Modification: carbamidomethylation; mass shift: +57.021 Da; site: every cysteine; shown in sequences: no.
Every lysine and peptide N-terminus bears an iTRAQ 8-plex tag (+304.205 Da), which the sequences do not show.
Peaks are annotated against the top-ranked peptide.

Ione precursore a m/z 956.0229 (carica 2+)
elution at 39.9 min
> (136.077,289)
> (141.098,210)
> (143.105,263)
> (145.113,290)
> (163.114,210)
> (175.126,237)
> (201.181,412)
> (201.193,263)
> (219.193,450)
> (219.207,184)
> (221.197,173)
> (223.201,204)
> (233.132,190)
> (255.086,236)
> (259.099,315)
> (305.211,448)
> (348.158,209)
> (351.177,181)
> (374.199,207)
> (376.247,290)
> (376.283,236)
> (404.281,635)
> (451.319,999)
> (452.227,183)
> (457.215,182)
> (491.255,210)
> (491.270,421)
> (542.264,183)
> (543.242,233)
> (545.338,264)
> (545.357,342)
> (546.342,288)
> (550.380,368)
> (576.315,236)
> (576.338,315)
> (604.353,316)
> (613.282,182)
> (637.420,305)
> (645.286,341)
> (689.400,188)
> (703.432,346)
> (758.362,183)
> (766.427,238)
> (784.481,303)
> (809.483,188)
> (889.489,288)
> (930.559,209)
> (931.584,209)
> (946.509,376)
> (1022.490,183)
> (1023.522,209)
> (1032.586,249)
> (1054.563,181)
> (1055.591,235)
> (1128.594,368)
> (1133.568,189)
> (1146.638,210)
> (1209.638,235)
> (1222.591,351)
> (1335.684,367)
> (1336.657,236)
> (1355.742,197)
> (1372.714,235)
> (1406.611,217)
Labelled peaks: 305.21 = whole tag; 376.28 = a1; 404.28 = b1; 545.34 = y5; 576.34 = b3; 689.40 = b4; 889.49 = b6; 946.51 = b7; 1133.57 = y11-H2O; 1222.59 = y12; 1335.68 = y13
Top hit: VGDLAEGASFDSLIGR
Confidence: 90%
PTMs: only the fixed ones
Monoisotopic mass: 1910.0052 Da
Explained intensity: 21%
Backbone bonds with an ion: 6 of 15
Species: Arachis hypogaea
Measured neutral mass: 1910.031 Da
Order taken from the database: G2-D3, A5-E6, A8-D11, S12-R16

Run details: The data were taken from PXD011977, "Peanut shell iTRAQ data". The specimen is from Arachis hypogaea. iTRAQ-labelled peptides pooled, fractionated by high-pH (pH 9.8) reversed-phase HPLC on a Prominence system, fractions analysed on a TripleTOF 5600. Experimental condition: run type: fraction series; material: shell; extract: high-pH reversed-phase peptide fraction; itraq channels: mixed treatment conditions. Digest: trypsin. For these measurements the instrument was TripleTOF 5600.